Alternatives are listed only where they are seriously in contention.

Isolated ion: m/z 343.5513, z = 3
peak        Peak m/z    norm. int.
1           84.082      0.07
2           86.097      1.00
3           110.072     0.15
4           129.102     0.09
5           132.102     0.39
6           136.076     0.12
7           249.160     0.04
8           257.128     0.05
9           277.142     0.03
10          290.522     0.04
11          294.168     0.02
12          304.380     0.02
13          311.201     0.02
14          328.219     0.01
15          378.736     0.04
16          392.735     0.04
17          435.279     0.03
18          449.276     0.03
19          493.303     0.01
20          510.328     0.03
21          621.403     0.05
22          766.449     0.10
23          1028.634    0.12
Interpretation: HRKAKYLL
ID confidence: 99%
Modified residues: none
Formula: C48H81N15O10
Theoretical neutral mass: 1027.6291 Da
Precursor error: +2.9 ppm
Protein's organism: Homo sapiens
Measured neutral mass: 1027.632 Da
Fragment ions:
84.082 → imm K-NH3
86.097 → imm L/I
110.072 → imm H
132.102 → y1
136.076 → imm Y
277.142 → b2-NH3
294.168 → b2
311.201 → b5^2+
392.735 → b6^2+
449.276 → b7^2+
493.303 → b4
621.403 → b5
766.449 → b6-H2O
1028.634 → precursor

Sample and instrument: The sample originates from Homo sapiens. Experimental condition: extract: MHC class I immunoprecipitated peptides. The samples were not digested with a protease. Analysis was carried out on orbitrap.